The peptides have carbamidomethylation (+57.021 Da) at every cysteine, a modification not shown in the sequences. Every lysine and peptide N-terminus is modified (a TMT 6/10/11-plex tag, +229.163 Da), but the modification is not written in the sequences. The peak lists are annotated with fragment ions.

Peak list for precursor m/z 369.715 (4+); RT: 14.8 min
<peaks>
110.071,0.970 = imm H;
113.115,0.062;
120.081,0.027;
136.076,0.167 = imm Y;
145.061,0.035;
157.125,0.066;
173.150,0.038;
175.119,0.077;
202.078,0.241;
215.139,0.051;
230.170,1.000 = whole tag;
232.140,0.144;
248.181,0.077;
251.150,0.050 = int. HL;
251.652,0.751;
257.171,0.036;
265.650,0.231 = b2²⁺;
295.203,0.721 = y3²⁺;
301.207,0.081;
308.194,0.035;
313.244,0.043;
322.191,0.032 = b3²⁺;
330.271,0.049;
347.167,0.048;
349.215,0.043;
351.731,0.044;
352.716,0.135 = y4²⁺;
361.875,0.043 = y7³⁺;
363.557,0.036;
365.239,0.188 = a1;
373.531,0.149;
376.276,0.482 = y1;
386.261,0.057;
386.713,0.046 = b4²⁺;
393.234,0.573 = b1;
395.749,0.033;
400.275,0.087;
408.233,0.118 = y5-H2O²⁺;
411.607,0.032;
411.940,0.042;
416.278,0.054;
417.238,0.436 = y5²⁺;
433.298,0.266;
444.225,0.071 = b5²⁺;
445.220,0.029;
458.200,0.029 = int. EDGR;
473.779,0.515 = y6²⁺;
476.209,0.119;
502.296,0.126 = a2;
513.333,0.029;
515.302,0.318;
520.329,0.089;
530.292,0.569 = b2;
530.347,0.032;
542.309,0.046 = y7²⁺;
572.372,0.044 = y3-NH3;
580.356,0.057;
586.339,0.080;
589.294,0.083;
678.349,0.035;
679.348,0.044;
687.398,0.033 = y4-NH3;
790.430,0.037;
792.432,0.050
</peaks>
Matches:
1. YHLEDGRK: confident
Mods: only the fixed ones | Chemical formula: C60[13C]8H108N16[15N]2O18 | Matched intensity: 64% | From protein: Activator of HSP90 ATPase (EU348_09775, A0A411DM70) | Residues: 82-89

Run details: This sample is of Chryseobacterium sp. P567 origin. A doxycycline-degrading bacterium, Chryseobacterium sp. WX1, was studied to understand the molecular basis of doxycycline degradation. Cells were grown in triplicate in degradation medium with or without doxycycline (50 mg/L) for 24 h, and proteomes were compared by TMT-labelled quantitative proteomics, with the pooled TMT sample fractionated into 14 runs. The sample: strain: WX1; material: cells; time: 24 h; medium: doxycycline degradation medium. Proteins were proteolysed with trypsin. The spectra come from Orbitrap Exploris 480, and fragmentation was by HCD.